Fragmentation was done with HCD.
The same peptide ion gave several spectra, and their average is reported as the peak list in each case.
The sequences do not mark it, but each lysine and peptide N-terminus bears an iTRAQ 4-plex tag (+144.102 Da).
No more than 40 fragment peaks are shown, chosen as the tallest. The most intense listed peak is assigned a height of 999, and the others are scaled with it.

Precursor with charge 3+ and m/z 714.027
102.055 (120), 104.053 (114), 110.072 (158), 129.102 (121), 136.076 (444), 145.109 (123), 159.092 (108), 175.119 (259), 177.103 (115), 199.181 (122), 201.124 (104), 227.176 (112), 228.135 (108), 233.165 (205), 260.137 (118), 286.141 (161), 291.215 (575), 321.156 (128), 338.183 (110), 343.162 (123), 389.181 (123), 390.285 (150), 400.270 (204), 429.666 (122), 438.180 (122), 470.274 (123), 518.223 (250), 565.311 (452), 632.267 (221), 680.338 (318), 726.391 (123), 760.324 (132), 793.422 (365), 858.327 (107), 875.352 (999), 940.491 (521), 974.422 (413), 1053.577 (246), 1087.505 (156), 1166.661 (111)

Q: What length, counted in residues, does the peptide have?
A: 16 residues long.

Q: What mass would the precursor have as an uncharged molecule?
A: 2139.059 Da, where the mass equals 3 times (m/z − 1.00728).

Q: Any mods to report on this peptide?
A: No.

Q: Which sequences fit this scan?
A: {"DEENQDVLLFIDNIYR": "very strong"}

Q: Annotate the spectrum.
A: 875.35 (b6) | 940.49 (y7) | 565.31 (y4) | 136.08 (Y immonium) | 974.42 (b7) | 793.42 (y6) | 680.34 (y5) | 175.12 (y1) | 518.22 (b3) | 1053.58 (y8) | 632.27 (b4) | 1087.51 (b8) | 760.32 (b5) | 321.16 (y2-17) | 389.18 (b2) | 343.16 (int. QDV) | 145.11 (intact tag) | 199.18 (int. LL-28) | 102.06 (E immonium) | 260.14 (b1) | 227.18 (int. LL) | 1166.66 (y9) | 338.18 (y2) | 228.14 (int. NI) | 858.33 (b6-17)

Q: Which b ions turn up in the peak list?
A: b1, b2, b3, b4, b5, b6, b7 and b8.

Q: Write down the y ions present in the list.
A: y1, y2, y4, y5, y6, y7, y8 and y9.

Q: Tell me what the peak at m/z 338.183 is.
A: m/z 338.183 is y2: the last 2 residues (YR), charge 1+.